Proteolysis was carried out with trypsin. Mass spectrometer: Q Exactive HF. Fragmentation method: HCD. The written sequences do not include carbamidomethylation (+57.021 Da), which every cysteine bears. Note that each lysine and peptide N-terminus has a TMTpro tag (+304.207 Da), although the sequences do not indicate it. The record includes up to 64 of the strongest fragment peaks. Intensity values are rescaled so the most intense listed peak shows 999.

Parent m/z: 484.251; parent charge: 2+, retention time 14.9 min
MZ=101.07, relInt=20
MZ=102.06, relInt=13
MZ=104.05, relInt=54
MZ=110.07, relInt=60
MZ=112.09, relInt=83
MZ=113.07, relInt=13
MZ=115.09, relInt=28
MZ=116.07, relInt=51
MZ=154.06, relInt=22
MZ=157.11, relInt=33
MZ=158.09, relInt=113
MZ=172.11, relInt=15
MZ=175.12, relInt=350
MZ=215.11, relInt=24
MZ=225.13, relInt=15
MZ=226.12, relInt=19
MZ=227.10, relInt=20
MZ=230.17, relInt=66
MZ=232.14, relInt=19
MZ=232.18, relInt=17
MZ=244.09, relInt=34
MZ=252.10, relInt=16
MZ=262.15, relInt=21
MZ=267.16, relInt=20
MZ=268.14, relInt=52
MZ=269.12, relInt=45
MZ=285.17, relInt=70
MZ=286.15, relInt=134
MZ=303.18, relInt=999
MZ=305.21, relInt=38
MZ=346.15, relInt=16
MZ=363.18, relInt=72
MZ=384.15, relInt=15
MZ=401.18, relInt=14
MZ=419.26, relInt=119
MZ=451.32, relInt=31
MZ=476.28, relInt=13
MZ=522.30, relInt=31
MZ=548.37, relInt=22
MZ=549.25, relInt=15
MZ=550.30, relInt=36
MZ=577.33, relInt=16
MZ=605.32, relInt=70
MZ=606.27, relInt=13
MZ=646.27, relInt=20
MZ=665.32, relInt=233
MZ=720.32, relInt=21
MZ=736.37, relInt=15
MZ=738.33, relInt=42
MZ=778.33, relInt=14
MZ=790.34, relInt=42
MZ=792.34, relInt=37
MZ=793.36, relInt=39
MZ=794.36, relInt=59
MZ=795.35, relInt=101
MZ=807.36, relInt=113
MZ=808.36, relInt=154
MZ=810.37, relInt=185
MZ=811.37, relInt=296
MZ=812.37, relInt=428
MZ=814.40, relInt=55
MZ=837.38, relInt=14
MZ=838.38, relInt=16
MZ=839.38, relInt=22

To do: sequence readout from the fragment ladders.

Precursor m/z 484.251, charge 2+, neutral mass 966.487 Da.

For the y series, read from the C-terminus and start from water plus a proton (19.018):
y1 175.12: +156.10 = R
y2 232.14: +57.02 = G
y3 363.18: +131.04 = M
y? 549.25: +186.07 = a gap (could be W, or A + D, or E + G, in either order)
y? 606.27: +57.02 = G
Difference between MH+ and the last y ion: 361.22 = G with the terminal +304.21

b ions, from the N-terminus, starting at a proton (1.007):
b? 419.26: +418.25 = a mass that would fit N, or G + G, after taking off the terminal +304.21
b? 476.28: +57.02 = G
b? 605.32: +129.04 = E
b? 736.37: +131.05 = M
From the final b ion to the full peptide (MH+, water subtracted): 213.11 = a gap (could be G + R, or N + V, in either order)

The matching peptide is GGGEMGR; 966.488 Da is its calculated mass.

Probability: 99%
Peak labels: 102.06 [E immonium], 104.05 [M immonium], 112.09 [R-NH3 immonium], 157.11 [y1-H2O+], 158.09 [y1-NH3+], 175.12 [y1+], 215.11 [y2-NH3+], 232.14 [y2+], 305.21 [cleaved tag], 346.15 [y3-NH3+], 363.18 [y3+], 419.26 [b2+], 476.28 [b3+], 549.25 [y5+], 577.33 [a4+], 605.32 [b4+], 606.27 [y6+], 736.37 [b5+]